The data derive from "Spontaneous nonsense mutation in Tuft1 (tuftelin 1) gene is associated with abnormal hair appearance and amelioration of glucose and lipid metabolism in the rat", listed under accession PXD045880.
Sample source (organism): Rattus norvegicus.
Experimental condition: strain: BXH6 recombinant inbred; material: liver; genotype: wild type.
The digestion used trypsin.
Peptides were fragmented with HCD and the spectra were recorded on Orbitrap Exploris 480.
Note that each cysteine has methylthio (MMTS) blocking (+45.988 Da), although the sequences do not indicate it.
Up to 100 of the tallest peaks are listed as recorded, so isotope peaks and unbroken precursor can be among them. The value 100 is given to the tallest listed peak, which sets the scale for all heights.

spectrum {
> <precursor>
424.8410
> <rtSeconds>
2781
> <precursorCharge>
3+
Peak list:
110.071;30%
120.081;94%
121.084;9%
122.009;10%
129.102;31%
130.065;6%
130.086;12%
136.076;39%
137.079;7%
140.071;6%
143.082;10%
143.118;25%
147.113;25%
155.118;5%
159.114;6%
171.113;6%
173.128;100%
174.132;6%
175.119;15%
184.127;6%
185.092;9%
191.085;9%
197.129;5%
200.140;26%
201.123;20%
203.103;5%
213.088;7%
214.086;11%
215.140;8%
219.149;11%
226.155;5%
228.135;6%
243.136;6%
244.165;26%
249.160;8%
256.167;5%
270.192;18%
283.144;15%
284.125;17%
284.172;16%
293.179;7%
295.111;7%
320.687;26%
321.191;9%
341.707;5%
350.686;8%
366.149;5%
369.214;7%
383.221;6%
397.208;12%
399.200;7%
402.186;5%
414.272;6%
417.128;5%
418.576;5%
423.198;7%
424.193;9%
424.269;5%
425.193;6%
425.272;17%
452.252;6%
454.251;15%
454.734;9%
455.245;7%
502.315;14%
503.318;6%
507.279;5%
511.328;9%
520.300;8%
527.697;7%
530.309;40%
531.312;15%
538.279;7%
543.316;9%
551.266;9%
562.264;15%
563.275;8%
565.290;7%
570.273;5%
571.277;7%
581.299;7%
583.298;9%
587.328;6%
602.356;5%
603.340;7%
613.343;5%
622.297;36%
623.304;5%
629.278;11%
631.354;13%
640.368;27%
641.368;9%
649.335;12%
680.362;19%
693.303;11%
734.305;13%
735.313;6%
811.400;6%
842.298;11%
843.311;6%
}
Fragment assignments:
147.113 → y1
284.172 → y2
399.200 → y3
562.264 → y4
693.303 → y5
842.298 → y6
201.123 → b2
129.102 → y1-H2O
130.086 → y1-NH3
527.697 → y8-H2O²⁺
173.128 → a2
110.071 → Imm-H
136.076 → Imm-Y
137.079 → Imm-Y+i
174.132 → a2+i
Best candidate: SLETCMYDHK, very strong, 99%
PTMs: only the fixed ones
Explained intensity: 26%
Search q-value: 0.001
Neutral mass: 1271.501 Da
Order taken from the database: S1-L2, E3-T4